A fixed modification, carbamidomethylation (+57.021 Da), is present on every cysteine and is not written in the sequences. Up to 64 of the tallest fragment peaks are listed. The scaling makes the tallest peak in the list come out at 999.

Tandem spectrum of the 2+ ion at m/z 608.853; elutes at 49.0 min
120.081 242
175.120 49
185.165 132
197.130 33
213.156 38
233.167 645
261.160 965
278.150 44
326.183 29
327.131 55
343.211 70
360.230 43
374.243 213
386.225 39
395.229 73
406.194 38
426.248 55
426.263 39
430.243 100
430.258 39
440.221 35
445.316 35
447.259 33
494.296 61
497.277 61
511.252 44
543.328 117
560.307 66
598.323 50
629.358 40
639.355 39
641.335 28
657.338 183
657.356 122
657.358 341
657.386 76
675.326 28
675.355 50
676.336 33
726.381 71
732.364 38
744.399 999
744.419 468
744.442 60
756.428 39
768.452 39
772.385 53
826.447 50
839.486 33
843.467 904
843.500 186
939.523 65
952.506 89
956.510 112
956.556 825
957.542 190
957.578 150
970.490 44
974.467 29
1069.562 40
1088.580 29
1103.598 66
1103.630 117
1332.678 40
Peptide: IFLVSNLSPAR
Assignment confidence: very high
Could also be: none
Modifications: none
Molecular formula: C56H93N15O15
Backbone bonds with an ion: 9 of 10
Neutral mass: 1215.691 Da
Residues the ladder does not order: P9-A10
Annotation: 120.081 Imm-F, 175.120 y1, 233.167 a2, 261.160 b2, 326.183 y3-NH3, 343.211 y3, 360.230 int(FLV), 374.243 b3, 430.243 y4, 447.259 int(FLVS), 543.328 y5, 639.355 y6-H2O, 657.358 y6, 726.381 y7-H2O, 744.399 y7, 826.447 y8-NH3, 843.467 y8, 939.523 y9-NH3, 956.556 y9, 1103.630 y10

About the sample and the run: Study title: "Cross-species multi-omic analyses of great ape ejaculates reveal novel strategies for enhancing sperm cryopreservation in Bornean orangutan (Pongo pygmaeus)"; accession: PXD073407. Species in the dataset: Pan troglodytes and Pongo pygmaeus. Conditions of this sample: material: sperm cells. Proteins were subjected to digestion with trypsin. The spectra were recorded on Orbitrap Fusion.